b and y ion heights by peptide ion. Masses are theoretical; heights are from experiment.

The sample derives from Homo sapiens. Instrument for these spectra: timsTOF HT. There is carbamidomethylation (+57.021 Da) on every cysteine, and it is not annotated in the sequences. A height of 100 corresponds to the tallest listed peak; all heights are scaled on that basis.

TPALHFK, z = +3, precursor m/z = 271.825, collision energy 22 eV
    294.181/57 [y2]
    308.184/100 [y5(2+)]
    431.240/37 [y3]
    544.324/66 [y4]
    615.361/34 [y5]

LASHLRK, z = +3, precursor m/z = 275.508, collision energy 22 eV
    277.182/100 [y4(2+)]
    303.214/27 [y2]
    320.698/60 [y5(2+)]
    356.217/50 [y6(2+)]
    409.219/19 [b4]
    416.298/88 [y3]
    553.357/34 [y4]
    640.389/78 [y5]

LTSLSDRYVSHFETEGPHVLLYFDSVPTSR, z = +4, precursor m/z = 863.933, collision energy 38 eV
    230.629/100 [y4(2+)]
    302.171/46 [b3]
    454.727/58 [y8(2+)]
    460.251/28 [y4]
    559.320/34 [y5]
    561.793/27 [b10(2+)]
    617.314/22 [b6]
    630.323/26 [b11(2+)]
    646.352/16 [y6]
    703.857/47 [b12(2+)]
    761.379/20 [y7]
    818.902/86 [b14(2+)]
    844.444/35 [y15(2+)]
    883.423/23 [b15(2+)]
    908.447/42 [y8]
    908.965/68 [y16(2+)]
    911.934/25 [b16(2+)]
    936.479/33 [b8]
    959.489/44 [y17(2+)]
    960.460/49 [b17(2+)]
    1024.010/65 [y18(2+)]
    1028.990/27 [b18(2+)]
    1035.547/28 [b9]
    1071.510/58 [y9]
    1078.524/37 [b19(2+)]
    1097.544/46 [y19(2+)]
    1122.579/20 [b10]
    1135.066/21 [b20(2+)]
    1166.074/32 [y20(2+)]
    1184.595/60 [y10]
    1209.590/24 [y21(2+)]
    1273.140/34 [b22(2+)]
    1297.679/46 [y11]
    1340.656/28 [y23(2+)]
    1396.747/22 [y12]
    1404.187/22 [b24(2+)]

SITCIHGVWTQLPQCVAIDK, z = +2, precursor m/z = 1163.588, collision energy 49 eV
    446.261/95 [y4]
    705.360/68 [y6]
    712.345/62 [b6]
    868.435/70 [b8]
    930.471/100 [y8]
    1155.562/61 [b10]
    1283.620/66 [b11]
    1396.704/78 [b12]
    1458.741/60 [y12]

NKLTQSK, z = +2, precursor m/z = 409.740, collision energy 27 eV
    234.145/43 [y2]
    356.229/33 [b3]
    362.203/23 [y3]
    463.251/100 [y4]
    576.335/82 [y5]
    704.430/42 [y6]

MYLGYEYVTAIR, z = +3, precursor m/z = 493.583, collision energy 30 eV
    295.111/30 [b2]
    460.288/100 [y4]
    465.217/48 [b4]
    559.356/45 [y5]
    851.462/67 [y7]

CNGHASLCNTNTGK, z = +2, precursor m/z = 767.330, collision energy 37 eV
    305.182/68 [y3]
    419.225/76 [y4]
    540.198/96 [b5]
    794.346/69 [y7]
    907.430/90 [y8]
    994.462/62 [y9]
    1065.499/100 [y10]

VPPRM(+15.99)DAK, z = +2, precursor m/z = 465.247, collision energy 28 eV
    450.282/66 [b4]
    636.313/34 [y5]
    712.345/87 [b6]
    733.366/100 [y6]
    830.419/55 [y7]